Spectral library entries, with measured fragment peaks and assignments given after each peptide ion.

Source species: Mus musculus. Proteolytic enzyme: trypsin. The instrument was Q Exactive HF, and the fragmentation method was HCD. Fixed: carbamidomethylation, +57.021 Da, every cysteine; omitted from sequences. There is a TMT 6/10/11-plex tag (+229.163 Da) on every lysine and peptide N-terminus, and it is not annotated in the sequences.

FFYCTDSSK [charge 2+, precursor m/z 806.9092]
120.081:7.9 <imm(F)> / 136.076:3.8 <imm(Y)> /
159.133:1.1 / 173.150:4.5 /
175.156:2.6 / 176.160:6.5 /
181.097:1.0 / 186.153:4.5 /
188.160:10.1 / 217.134:2.5 /
229.167:1.2 / 230.170:100.0 <intact tag> /
230.177:10.2 / 248.181:58.5 /
248.187:7.6 / 283.143:1.0 /
301.429:5.6 / 329.238:1.3 /
333.216:2.6 / 349.243:13.2 <a1> /
360.155:3.2 / 361.210:1.2 /
376.275:10.4 <y1> / 377.112:1.3 <int(CTD)> /
377.238:29.5 <b1> / 463.308:6.3 <y2> /
471.169:1.1 <int(FYC)> / 496.312:8.7 <a2> /
524.307:17.6 <b2> / 546.292:3.1 /
550.340:19.3 <y3> / 572.733:3.9 /
659.375:6.5 <a3> / 665.367:5.4 <y4> /
687.371:6.8 <b3> / 724.101:2.0 /
756.393:1.2 / 766.415:6.0 <y5> /
819.406:4.8 <a4> / 847.400:3.6 <b4> /
926.444:5.2 <y6> / 933.451:2.5 /
1063.477:7.7 <b6> / 1089.507:2.5 <y7> /
1236.573:3.0 <y8> / 1454.685:3.6 /
1457.690:2.9
Confidence: 0.99